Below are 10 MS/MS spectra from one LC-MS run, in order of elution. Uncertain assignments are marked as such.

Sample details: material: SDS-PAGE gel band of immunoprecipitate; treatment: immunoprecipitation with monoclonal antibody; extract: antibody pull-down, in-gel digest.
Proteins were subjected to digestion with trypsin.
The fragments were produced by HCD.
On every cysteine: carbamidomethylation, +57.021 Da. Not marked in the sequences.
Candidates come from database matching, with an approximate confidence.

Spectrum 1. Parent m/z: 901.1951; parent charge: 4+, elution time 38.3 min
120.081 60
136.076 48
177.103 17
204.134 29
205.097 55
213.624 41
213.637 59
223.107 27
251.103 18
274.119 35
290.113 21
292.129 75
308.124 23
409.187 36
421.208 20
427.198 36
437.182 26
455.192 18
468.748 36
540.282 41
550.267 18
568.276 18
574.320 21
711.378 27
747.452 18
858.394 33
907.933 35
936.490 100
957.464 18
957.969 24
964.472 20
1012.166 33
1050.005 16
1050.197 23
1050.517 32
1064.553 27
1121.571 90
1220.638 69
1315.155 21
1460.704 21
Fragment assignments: 204.134 -> y2; 574.320 -> y5; 711.378 -> y6; 936.490 -> y8; 468.748 -> y8 2+; 1064.553 -> y10; 1121.571 -> y11; 1220.638 -> y12; 1012.166 -> y29 3+; 205.097 -> b2; 292.129 -> b3; 455.192 -> b4; 568.276 -> b5; 907.933 -> b17 2+; 964.472 -> b28 3+; 274.119 -> b3-H2O; 437.182 -> b4-H2O; 550.267 -> b5-H2O; 177.103 -> a2; 427.198 -> a4; 540.282 -> a5; 223.107 -> int SY-CO; 251.103 -> int SY; 290.113 -> int GSY-H2O; 308.124 -> int GSY; 421.208 -> int GSYL; 120.081 -> imm. F; 136.076 -> imm. Y
Best match: FGSYLGYSVGAGHFRSQHTTEVVGGAPQHEQIGK
Est. probability: 0.90
Matched intensity: 75%; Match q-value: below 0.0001; From protein: Integrin alpha-4 (ITGA4, P13612); Organism: Homo sapiens

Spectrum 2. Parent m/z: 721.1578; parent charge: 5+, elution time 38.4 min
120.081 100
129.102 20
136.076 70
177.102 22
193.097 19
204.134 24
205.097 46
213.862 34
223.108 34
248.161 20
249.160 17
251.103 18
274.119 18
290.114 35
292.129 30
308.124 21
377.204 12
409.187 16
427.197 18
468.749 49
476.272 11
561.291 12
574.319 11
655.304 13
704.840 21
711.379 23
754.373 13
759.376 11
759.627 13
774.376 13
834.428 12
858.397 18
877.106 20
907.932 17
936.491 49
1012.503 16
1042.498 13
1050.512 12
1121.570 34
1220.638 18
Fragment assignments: 204.134 -> y2; 574.319 -> y5; 711.379 -> y6; 936.491 -> y8; 468.749 -> y8 2+; 1121.570 -> y11; 561.291 -> y11 2+; 1220.638 -> y12; 205.097 -> b2; 292.129 -> b3; 907.932 -> b17 2+; 129.102 -> y1-H2O; 274.119 -> b3-H2O; 177.102 -> a2; 223.108 -> int SY-CO; 251.103 -> int SY; 290.114 -> int GSY-H2O; 308.124 -> int GSY; 120.081 -> imm. F; 136.076 -> imm. Y
Best match: FGSYLGYSVGAGHFRSQHTTEVVGGAPQHEQIGK
Est. probability: 0.90
Matched intensity: 67%; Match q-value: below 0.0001; From protein: Integrin alpha-4 (ITGA4, P13612); Organism: Homo sapiens

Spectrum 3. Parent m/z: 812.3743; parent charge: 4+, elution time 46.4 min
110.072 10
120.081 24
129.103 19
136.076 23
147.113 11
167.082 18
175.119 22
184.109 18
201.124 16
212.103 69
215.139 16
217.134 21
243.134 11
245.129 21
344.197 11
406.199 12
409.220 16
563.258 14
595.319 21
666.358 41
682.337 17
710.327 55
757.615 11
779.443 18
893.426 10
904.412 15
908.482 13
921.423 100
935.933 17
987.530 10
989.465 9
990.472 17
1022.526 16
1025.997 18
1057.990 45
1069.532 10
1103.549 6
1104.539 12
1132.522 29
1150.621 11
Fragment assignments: 175.119 -> y1; 409.220 -> y3; 595.319 -> y5; 666.358 -> y6; 779.443 -> y7; 908.482 -> y8; 1022.526 -> y9; 1150.621 -> y10; 935.933 -> y16 2+; 1057.990 -> y18 2+; 563.258 -> b4; 710.327 -> b5; 921.423 -> b7; 1132.522 -> b9; 1025.997 -> y18-CH4SO 2+; 893.426 -> a7; 184.109 -> int PN-CO; 212.103 -> int PN; 215.139 -> int EI-CO; 217.134 -> int FP-CO; 243.134 -> int EI; 245.129 -> int FP; 344.197 -> int PFV; 120.081 -> imm. F; 136.076 -> imm. Y
Best match: ERYNFPNPNPFVEDDM[+15.9949]DKNEIASVAYR
Est. probability: 0.99
Matched intensity: 77%; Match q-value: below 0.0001; From protein: Eukaryotic translation initiation factor 3 subunit D (EIF3D, O15371); Organism: Homo sapiens

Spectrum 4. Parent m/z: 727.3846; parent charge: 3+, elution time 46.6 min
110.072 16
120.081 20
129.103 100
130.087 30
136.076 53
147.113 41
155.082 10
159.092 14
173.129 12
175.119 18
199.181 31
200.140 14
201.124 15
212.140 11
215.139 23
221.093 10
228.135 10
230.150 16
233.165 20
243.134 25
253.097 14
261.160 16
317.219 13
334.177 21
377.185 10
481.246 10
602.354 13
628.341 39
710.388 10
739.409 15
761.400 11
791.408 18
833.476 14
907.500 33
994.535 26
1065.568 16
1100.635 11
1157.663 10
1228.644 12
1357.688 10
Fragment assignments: 147.113 -> y1; 317.219 -> y3; 602.354 -> y6; 739.409 -> y7; 907.500 -> y9; 994.535 -> y10; 1065.568 -> y11; 1228.644 -> y12; 1357.688 -> y13; 230.150 -> b2; 710.388 -> b6; 129.103 -> y1-H2O; 130.087 -> y1-NH3; 212.140 -> b2-H2O; 215.139 -> int LE-CO; 221.093 -> int GY; 233.165 -> int IF-CO; 243.134 -> int LE; 261.160 -> int IF; 334.177 -> int GYI; 481.246 -> int GYIF; 110.072 -> imm. H; 120.081 -> imm. F; 136.076 -> imm. Y
Best match: TKGYIFLEYASPAHAVDAVK
Est. probability: 0.99
Matched intensity: 69%; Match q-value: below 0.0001; From protein: Eukaryotic translation initiation factor 3 subunit B (EIF3B, P55884); Organism: Homo sapiens

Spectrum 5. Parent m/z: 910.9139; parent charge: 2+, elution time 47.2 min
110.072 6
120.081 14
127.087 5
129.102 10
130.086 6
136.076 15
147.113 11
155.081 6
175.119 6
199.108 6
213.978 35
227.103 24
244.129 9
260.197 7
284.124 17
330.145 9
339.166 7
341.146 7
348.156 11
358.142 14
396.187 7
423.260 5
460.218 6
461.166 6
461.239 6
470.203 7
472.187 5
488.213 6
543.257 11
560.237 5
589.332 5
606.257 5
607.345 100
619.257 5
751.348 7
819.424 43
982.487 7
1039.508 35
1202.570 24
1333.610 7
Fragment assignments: 147.113 -> y1; 260.197 -> y2; 423.260 -> y3; 607.345 -> y5; 819.424 -> y7; 982.487 -> y8; 1039.508 -> y9; 1202.570 -> y10; 1333.610 -> y11; 488.213 -> b5; 619.257 -> b6; 129.102 -> y1-H2O; 130.086 -> y1-NH3; 589.332 -> y5-H2O; 470.203 -> b5-H2O; 460.218 -> a5; 127.087 -> int GP-CO; 155.081 -> int GP; 199.108 -> int PE-CO; 227.103 -> int PE; 284.124 -> int GPE; 330.145 -> int PSY-H2O; 341.146 -> int GGPE; 348.156 -> int PSY; 358.142 -> int PEM; 461.239 -> int PSYL; 560.237 -> int PDPSY; 120.081 -> imm. F; 136.076 -> imm. Y
Best match: FGGPEMYGYPDPSYLK
Est. probability: 0.99
Matched intensity: 80%; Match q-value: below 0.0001; From protein: E3 ubiquitin-protein ligase DTX3L (DTX3L, Q8TDB6); Organism: Homo sapiens

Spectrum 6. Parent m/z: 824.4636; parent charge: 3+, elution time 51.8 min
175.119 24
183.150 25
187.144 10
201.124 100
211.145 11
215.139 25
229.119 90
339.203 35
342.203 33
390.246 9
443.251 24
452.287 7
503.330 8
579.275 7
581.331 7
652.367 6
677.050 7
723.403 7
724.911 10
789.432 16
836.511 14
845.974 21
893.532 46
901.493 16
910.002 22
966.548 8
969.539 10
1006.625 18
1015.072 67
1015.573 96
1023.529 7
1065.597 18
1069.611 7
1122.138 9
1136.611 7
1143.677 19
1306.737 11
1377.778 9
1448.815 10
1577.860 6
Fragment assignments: 175.119 -> y1; 390.246 -> y3; 503.330 -> y4; 836.511 -> y7; 893.532 -> y8; 1006.625 -> y9; 1143.677 -> y10; 1306.737 -> y11; 1377.778 -> y12; 1448.815 -> y13; 724.911 -> y13 2+; 1577.860 -> y14; 789.432 -> y14 2+; 845.974 -> y15 2+; 910.002 -> y16 2+; 966.548 -> y17 2+; 1015.072 -> y18 2+; 1065.597 -> y19 2+; 1122.138 -> y20 2+; 229.119 -> b2; 342.203 -> b3; 443.251 -> b4; 901.493 -> y16-NH3 2+; 201.124 -> a2; 183.150 -> int PI-CO; 187.144 -> int LT-CO; 211.145 -> int PI; 215.139 -> int LT; 339.203 -> int PIQ; 452.287 -> int PIQI; 581.331 -> int PIQIE; 652.367 -> int PIQIEA; 1015.573 -> y18 2+ M+1
Best match: DILTPIQIEAAYHLGPHVISKR
Est. probability: 0.99
Matched intensity: 94%; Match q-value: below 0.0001; From protein: Integrin alpha-4 (ITGA4, P13612); Organism: Homo sapiens

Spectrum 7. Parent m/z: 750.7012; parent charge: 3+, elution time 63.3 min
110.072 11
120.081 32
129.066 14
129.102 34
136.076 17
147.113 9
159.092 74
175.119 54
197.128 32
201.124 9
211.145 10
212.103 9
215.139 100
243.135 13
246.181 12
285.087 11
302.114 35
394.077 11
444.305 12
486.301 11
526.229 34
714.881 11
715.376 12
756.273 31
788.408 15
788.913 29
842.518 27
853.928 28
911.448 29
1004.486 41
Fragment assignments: 175.119 -> y1; 444.305 -> y3; 714.881 -> y12 2+; 788.408 -> y13 2+; 853.928 -> y14 2+; 911.448 -> y15 2+; 1004.486 -> y16 2+; 243.135 -> b2; 526.229 -> b4-H2O; 215.139 -> a2; 302.114 -> int WD; 110.072 -> imm. H; 120.081 -> imm. F; 159.092 -> imm. W; 715.376 -> y12 2+ M+1
Best match: EIWDMFGVFFANHPDLRR
Est. probability: 0.90
Matched intensity: 65%; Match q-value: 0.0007; From protein: NADH dehydrogenase [ubiquinone] iron-sulfur protein 3, mitochondrial (NDUFS3, O75489); Organism: Homo sapiens

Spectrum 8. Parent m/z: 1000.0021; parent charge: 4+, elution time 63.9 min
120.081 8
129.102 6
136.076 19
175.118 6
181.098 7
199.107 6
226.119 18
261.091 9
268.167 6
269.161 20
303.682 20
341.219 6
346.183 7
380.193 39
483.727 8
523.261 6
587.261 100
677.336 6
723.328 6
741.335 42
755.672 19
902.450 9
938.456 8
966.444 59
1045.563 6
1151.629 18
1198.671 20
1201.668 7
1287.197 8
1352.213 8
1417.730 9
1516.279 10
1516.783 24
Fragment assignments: 1198.671 -> y11; 1151.629 -> y21 2+; 1287.197 -> y24 2+; 1516.279 -> y28 2+; 587.261 -> b5; 741.335 -> b7; 966.444 -> b9; 483.727 -> b9 2+; 129.102 -> y1-H2O; 523.261 -> b5-CH4SO; 677.336 -> b7-CH4SO; 723.328 -> b7-H2O; 902.450 -> b9-CH4SO; 938.456 -> a9; 181.098 -> int PT-H2O; 199.107 -> int PT; 226.119 -> int PQ; 261.091 -> int ME; 268.167 -> int GPL; 380.193 -> int PGPQ; 136.076 -> imm. Y; 1516.783 -> y28 2+ M+1
Best match: M[+15.9949]RGPEPGPQPTMEGDVLDTLEALGYKGPLLEEQALTK
Est. probability: 0.60
Other candidates: anything else (0.40)

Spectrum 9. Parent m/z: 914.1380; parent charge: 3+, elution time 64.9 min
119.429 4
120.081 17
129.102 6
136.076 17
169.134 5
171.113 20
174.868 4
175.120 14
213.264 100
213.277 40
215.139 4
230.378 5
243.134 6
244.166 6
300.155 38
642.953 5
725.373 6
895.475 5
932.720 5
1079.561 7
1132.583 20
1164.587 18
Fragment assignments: 175.120 -> y1; 725.373 -> y6; 895.475 -> y8; 1079.561 -> y10; 1164.587 -> y20 2+; 171.113 -> b2; 300.155 -> b3; 1132.583 -> y20-CH4SO 2+; 120.081 -> imm. F
Best match: LGELPSWILM[+15.9949]RDFSPSGIFGAFQR
Est. probability: 0.90
Matched intensity: 41%; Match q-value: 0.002; From protein: ATP synthase F(0) complex subunit f, mitochondrial (ATP5MF, P56134); Organism: Homo sapiens

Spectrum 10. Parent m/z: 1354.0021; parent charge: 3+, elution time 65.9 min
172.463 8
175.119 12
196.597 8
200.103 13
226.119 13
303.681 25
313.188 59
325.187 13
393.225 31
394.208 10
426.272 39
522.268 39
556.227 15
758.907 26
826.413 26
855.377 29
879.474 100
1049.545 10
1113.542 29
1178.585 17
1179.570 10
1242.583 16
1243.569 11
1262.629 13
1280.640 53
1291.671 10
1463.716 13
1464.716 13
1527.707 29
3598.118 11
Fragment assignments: 175.119 -> y1; 393.225 -> y3; 522.268 -> y4; 879.474 -> y7; 1113.542 -> y9; 1242.583 -> y10; 1527.707 -> y13; 200.103 -> b2; 313.188 -> b3; 426.272 -> b4; 1280.640 -> b12; 1049.545 -> y9-CH4SO; 1178.585 -> y10-CH4SO; 1291.671 -> y11-CH4SO; 1463.716 -> y13-CH4SO; 1262.629 -> b12-H2O; 226.119 -> int PQ; 325.187 -> int PQV; 556.227 -> int PVDED; 1464.716 -> y13-CH4SO M+1
Best match: QALIPVDEDGLEPQVCVIELGGTVGDIESM[+15.9949]PFIEAFR
Est. probability: 0.90
Matched intensity: 77%; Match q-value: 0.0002; From protein: CTP synthase 1 (CTPS1, P17812); Organism: Homo sapiens